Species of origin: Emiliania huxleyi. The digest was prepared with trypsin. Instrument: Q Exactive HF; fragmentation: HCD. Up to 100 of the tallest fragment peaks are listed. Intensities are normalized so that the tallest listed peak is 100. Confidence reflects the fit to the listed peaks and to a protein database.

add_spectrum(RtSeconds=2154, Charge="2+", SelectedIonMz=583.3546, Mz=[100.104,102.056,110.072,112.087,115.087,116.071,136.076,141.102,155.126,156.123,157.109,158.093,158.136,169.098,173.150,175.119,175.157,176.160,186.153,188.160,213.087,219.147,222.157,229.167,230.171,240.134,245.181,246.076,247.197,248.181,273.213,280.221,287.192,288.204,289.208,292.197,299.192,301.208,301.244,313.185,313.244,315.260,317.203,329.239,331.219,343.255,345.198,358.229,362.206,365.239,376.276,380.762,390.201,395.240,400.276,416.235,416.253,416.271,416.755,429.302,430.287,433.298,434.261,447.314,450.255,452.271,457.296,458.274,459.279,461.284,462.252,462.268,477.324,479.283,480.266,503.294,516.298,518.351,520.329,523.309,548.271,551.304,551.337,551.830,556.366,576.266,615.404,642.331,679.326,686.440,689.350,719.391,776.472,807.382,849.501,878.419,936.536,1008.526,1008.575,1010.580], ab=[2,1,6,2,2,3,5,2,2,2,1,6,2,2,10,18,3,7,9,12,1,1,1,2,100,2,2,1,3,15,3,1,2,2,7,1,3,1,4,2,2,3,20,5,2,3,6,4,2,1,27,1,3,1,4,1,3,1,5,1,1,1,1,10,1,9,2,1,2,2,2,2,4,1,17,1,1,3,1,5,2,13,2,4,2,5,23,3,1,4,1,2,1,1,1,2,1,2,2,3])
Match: (tmt)-SYAPAAK(tmt) - firm, 99%
PTMs: a TMT 6/10/11-plex tag on the N-terminus and a TMT 6/10/11-plex tag on K7
Elemental formula: C48[13C]8H90N10[15N]2O14
Calculated mass: 1164.6909 Da
Matched intensity: 51%
Cleavages seen: 6 of 6
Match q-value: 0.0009
Observed mass: 1164.695 Da
Order not fixed by the main ion series: none
Peaks accounted for: immonium Y at 136.076 | tag ion at 230.171 | internal APA at 240.134 | a1 at 289.208 | b1 at 317.203 | y1 at 376.276 | y2-H2O at 429.302 | y2-NH3 at 430.287 | y2 at 447.314 | a2 at 452.271 | b2-H2O at 462.252 | b2 at 480.266 | y3 at 518.351 | a3 at 523.309 | b3 at 551.304 | y4 at 615.404 | y5 at 686.440 | b5 at 719.391 | y6 at 849.501